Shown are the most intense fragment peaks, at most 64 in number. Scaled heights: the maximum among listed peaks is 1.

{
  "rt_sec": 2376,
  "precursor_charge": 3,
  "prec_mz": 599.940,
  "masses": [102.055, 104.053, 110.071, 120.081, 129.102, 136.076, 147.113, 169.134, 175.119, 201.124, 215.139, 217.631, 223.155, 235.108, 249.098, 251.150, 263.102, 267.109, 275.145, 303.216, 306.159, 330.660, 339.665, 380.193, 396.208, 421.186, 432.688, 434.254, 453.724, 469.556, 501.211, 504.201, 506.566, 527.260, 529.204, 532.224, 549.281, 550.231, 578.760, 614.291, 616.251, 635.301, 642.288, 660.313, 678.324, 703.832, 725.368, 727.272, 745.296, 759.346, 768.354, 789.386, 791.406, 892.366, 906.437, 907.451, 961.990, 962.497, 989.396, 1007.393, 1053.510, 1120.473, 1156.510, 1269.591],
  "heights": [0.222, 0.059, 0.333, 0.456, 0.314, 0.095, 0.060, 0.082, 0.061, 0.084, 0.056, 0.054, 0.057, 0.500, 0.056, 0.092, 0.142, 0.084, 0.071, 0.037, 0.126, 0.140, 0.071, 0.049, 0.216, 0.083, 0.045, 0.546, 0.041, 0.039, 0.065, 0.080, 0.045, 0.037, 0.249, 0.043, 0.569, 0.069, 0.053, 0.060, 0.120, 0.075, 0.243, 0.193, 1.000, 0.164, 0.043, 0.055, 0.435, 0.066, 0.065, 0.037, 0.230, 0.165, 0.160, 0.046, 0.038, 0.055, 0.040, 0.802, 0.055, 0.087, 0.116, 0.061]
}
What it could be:
1. DFEHLCFDIEDMRK (high)
Elemental formula: C78H116N20O25S2
Calculated monoisotopic mass: 1796.7862 Da
Protein match: Lipoprotein (Amuc_1486, B2UL35)
Protein positions: 107-120
Organism: Akkermansia muciniphila
Residues whose order the peaks leave open: D1-F2
Ions assigned:
| m/z | ion |
|---|---|
| 678.324 | y5 |
| 1007.393 | b8 |
| 549.281 | y4 |
| 434.254 | y3 |
| 235.108 | a2 |
| 120.081 | F immonium |
| 745.296 | b6 |
| 110.071 | H immonium |
| 129.102 | y1-18 |
| 529.204 | b4 |
| 642.288 | b5 |
| 791.406 | y6 |
| 102.055 | E immonium |
| 396.208 | y6^2+ |
| 660.313 | y5-18 |
| 892.366 | b7 |
| 703.832 | y11^2+ |
| 906.437 | y7 |
| 263.102 | b2 |
| 330.660 | y5-18^2+ |
| 616.251 | b10-18^2+ |
| 1156.510 | y9 |
| 251.150 | int(HL) |
| 1120.473 | b9 |
| 267.109 | int(EH) |
| 504.201 | b8^2+ |
| 635.301 | y10^2+ |
| 339.665 | y5^2+ |
| 275.145 | y4^2+ |
| 759.346 | y12-18^2+ |
| 501.211 | a4 |
| 768.354 | y12^2+ |
| 1269.591 | y10 |
| 614.291 | a5 |
| 147.113 | y1 |
| 104.053 | M immonium |
| 223.155 | int(HL-28) |
| 249.098 | int(EH-18) |
| 1053.510 | y8 |
| 217.631 | y3^2+ |
| 578.760 | y9^2+ |
| 380.193 | int(EHL) |
| 453.724 | y7^2+ |
| 469.556 | y11^3+ |
| 527.260 | y8^2+ |
| 303.216 | y2 |

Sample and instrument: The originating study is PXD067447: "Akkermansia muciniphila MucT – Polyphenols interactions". Sample origin: Akkermansia muciniphila ATCC BAA-835. The sample: strain: MucT (ATCC BAA-835); material: cells; medium: basal medium; treatment: vehicle control; time: 21 h. Peptides were produced with trypsin as the protease. Which instrument and fragmentation? Orbitrap Exploris 480 and HCD.